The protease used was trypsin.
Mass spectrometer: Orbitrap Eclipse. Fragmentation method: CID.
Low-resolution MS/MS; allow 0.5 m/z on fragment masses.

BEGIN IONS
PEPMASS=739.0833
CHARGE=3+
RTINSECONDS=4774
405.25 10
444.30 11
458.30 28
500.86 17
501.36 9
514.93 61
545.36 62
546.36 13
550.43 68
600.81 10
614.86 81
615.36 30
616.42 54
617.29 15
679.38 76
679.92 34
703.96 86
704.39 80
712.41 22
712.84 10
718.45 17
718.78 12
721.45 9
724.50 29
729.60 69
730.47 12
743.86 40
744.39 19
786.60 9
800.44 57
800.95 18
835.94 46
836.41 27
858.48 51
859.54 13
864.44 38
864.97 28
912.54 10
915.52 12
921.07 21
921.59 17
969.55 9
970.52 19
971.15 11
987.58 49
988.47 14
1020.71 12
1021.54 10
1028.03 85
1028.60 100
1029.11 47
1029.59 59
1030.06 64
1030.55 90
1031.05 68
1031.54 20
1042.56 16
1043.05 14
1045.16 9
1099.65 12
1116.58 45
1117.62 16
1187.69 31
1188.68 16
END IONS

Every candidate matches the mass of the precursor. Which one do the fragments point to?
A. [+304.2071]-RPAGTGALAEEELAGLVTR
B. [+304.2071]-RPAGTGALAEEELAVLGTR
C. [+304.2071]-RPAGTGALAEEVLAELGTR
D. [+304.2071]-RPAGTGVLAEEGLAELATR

A
A count of matched b and y ions gives 22 for A, 20 for B, 14 for C and 3 for D.

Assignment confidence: 99%
Interpreted peaks: 1028.60: b8 | 614.86: b10²⁺ | 679.38: b11²⁺ | 729.60: y7 | 550.43: b9²⁺ | 545.36: y5 | 514.93: b8²⁺ | 800.44: b13²⁺ | 616.42: y6 | 858.48: y8 | 987.58: y9 | 835.94: b14²⁺ | 1116.58: y10 | 743.86: b12²⁺ | 864.44: b15²⁺ | 1187.69: y11 | 458.30: b7²⁺ | 921.07: b16²⁺ | 970.52: b17²⁺ or y9-NH3 | 1188.68: y11+i | 1117.62: y10+i | 617.29: y6+i | 988.47: y9+i | 546.36: y5+i | 859.54: y8+i | 1099.65: b9 | 915.52: b7 | 730.47: y7+i | 969.55: y9-H2O